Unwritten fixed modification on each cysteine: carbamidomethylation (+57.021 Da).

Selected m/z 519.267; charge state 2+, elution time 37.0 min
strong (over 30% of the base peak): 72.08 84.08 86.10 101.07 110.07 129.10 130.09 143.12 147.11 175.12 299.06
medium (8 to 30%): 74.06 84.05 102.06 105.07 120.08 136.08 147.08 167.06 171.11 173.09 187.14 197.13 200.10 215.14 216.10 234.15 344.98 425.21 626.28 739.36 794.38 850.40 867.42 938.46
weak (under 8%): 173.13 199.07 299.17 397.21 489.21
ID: VAQLNDYSK
Certainty: 99%
PTMs: none
Chemical formula: C45H72N12O16
Matched intensity: 65%
Bonds covered: 7 of 8
Stretches of unproven order: N5-D6
What each peak is: {"imm(V)": 72.08, "imm(Q-NH3)": 84.05, "imm(K-NH3)": 84.08, "imm(L/I)": 86.10, "imm(Q)": 101.07, "y1-H2O": 129.10, "y1-NH3": 130.09, "imm(Y)": 136.08, "a2": 143.12, "y1": 147.11, "b2": 171.11, "internal-AQ": 200.10, "y2": 234.15, "b3": 299.17, "y3": 397.21, "y7-H2O++": 425.21, "y5": 626.28, "y6": 739.36, "y7-NH3": 850.40, "y7": 867.42, "y8": 938.46}

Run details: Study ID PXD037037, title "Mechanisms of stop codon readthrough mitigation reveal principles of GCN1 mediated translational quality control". The study covers Caenorhabditis elegans and Homo sapiens. Cleavage enzyme: trypsin. Data were collected with HCD fragmentation on Q Exactive HF.